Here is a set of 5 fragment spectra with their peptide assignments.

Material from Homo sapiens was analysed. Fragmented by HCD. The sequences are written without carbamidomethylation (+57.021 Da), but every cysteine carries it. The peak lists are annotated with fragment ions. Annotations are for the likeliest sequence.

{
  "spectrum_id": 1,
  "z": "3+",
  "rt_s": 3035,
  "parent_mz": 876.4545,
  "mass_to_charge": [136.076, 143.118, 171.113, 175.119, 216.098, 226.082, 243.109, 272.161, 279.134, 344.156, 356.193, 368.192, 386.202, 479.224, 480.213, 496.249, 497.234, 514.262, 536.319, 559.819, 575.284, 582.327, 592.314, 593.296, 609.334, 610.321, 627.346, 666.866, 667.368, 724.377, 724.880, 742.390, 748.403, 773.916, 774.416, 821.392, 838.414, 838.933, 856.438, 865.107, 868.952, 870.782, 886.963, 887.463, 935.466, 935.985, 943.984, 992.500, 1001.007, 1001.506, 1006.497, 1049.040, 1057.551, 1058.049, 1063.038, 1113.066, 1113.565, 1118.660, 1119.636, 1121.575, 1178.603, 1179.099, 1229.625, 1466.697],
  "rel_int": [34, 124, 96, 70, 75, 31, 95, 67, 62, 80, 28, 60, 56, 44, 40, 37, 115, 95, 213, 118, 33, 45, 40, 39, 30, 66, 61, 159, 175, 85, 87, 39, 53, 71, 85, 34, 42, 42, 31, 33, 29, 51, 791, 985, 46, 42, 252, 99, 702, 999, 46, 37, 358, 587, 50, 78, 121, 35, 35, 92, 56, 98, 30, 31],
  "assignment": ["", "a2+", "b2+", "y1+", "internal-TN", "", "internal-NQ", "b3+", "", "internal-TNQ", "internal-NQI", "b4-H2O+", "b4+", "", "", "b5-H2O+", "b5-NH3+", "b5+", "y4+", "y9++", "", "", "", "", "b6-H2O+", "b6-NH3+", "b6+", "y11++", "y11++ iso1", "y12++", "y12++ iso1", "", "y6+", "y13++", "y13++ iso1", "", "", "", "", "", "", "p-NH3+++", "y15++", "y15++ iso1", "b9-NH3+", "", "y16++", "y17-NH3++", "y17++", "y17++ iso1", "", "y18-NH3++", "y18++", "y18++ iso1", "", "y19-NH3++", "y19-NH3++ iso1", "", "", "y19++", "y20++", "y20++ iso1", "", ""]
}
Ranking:
1) GLTNQINNPEVDVDITRPDTFIR (near certain, 99%)
Modifications: none; Precursor error: +2.5 ppm; Share of listed intensity explained: 89%; Measured neutral mass: 2626.342 Da

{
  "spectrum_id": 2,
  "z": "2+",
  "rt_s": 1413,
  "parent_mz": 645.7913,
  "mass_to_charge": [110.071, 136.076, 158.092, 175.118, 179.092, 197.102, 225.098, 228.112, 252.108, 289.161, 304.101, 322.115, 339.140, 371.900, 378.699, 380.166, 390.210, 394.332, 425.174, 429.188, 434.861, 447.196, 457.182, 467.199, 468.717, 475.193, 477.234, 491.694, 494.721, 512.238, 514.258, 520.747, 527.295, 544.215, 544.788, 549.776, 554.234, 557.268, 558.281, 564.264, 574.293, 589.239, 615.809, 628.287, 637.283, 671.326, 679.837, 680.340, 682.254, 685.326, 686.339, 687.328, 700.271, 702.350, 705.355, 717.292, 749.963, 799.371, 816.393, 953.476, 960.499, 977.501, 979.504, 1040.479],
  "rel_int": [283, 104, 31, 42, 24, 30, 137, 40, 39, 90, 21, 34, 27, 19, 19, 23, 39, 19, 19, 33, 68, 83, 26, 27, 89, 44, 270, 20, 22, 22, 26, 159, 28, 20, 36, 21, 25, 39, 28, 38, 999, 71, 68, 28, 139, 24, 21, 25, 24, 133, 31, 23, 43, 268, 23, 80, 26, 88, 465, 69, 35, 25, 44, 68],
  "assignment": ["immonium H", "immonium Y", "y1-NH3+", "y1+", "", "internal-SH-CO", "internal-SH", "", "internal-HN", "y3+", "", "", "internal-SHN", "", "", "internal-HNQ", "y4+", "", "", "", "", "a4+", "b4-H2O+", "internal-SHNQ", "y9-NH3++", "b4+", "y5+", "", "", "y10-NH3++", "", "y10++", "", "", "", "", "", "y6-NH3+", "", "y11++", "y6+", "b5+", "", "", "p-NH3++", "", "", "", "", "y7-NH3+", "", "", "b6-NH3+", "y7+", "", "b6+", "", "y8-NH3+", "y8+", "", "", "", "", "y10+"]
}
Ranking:
1) YSSHNQPSTGGR (near certain, 99%)
Modifications: none; Precursor error: -5.3 ppm; Share of listed intensity explained: 80%; Measured neutral mass: 1289.568 Da

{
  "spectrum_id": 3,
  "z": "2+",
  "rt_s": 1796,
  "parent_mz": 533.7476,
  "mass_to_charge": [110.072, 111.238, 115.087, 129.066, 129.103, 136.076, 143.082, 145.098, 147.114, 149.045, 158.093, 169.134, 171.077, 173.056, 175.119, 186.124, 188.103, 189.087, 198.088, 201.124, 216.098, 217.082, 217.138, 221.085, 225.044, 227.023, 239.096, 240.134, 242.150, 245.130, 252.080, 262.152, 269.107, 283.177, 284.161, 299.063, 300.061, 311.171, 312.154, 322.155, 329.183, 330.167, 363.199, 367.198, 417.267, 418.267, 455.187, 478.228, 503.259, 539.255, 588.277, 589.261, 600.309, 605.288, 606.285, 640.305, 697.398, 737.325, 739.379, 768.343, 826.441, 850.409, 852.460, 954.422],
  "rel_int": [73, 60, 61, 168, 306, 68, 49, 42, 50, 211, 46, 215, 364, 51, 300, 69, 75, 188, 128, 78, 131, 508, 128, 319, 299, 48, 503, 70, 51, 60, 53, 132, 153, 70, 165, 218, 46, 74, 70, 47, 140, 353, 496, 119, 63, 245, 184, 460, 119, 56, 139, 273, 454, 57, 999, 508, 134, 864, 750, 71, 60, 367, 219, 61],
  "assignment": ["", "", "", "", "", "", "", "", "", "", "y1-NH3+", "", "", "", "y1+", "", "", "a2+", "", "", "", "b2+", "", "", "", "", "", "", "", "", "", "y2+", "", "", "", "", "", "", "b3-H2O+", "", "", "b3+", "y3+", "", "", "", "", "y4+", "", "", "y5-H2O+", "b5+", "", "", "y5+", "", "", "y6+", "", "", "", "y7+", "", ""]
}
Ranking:
1) TDLMQDTSR (near certain, 99%)
Modifications: none; Precursor error: +4.3 ppm; Share of listed intensity explained: 40%; Measured neutral mass: 1065.481 Da

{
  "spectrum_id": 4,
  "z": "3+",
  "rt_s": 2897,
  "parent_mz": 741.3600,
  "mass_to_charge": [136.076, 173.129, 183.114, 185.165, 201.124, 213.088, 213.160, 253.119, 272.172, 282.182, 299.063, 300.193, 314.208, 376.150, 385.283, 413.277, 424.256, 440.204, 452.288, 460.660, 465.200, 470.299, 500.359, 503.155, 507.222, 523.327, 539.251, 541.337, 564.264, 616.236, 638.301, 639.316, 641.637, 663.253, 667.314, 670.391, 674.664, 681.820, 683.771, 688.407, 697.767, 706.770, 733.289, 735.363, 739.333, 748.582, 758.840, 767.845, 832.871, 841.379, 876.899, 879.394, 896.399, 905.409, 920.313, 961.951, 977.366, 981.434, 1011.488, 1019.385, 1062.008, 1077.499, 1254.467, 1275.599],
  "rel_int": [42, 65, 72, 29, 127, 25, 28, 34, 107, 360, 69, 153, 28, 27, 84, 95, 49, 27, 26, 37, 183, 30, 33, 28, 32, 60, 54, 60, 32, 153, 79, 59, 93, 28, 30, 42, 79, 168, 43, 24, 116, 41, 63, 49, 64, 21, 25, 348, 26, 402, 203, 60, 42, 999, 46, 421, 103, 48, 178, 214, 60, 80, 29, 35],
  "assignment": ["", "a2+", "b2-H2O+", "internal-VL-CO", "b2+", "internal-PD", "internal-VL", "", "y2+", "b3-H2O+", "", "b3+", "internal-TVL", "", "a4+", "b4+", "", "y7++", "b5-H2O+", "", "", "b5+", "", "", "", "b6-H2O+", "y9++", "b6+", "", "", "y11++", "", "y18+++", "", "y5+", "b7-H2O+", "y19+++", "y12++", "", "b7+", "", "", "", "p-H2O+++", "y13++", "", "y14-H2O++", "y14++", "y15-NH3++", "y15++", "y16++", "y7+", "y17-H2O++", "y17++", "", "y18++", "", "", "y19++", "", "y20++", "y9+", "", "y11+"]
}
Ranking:
1) VTVLGAFGDSPTPTPDHEEPR (very likely, 90%)
Modifications: none; Precursor error: -3.1 ppm; Share of listed intensity explained: 76%; Measured neutral mass: 2221.058 Da

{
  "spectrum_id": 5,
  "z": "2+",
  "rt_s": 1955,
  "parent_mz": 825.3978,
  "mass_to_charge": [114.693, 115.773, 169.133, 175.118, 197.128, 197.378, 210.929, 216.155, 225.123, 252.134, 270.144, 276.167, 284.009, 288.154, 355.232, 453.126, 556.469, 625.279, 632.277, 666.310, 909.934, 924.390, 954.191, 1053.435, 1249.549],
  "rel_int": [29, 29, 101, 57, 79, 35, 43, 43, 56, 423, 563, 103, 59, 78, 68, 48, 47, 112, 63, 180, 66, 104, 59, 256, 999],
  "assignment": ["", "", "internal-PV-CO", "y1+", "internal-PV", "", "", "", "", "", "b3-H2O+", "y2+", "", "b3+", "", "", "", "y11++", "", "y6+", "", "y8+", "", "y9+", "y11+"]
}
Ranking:
1) VSTLPVEEESSSETR (near certain, 99%)
Modifications: none; Precursor error: +1.1 ppm; Share of listed intensity explained: 71%; Measured neutral mass: 1648.781 Da